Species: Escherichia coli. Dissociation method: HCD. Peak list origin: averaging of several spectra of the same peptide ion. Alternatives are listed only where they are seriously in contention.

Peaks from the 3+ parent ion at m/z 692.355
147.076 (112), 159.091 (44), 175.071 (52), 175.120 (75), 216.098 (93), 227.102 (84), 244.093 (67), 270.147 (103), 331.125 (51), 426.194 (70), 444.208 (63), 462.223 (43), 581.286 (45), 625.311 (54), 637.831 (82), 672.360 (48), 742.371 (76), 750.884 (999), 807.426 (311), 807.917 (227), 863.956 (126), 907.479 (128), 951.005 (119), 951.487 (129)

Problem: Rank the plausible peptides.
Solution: SSSSLLPELSAEANPFRNR (0.99)

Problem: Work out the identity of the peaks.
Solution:
y13(2+) 750.884
y14(2+) 807.426
y14(2+) isotope 807.917
y16(2+) 907.479
y15(2+) 863.956
b18(2+) 951.005
a2 147.076
internal-PE 227.102
y11(2+) 637.831
y13-NH3(2+) 742.371
y1 175.120
b3-H2O 244.093
b5-H2O 444.208
b2 175.071
b4-H2O 331.125
b7 672.360
y10(2+) 581.286
b5 462.223

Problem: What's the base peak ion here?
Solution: m/z 750.884 corresponds to y13(2+), i.e. the last 13 residues (PELSAEANPFRNR), charge 2+.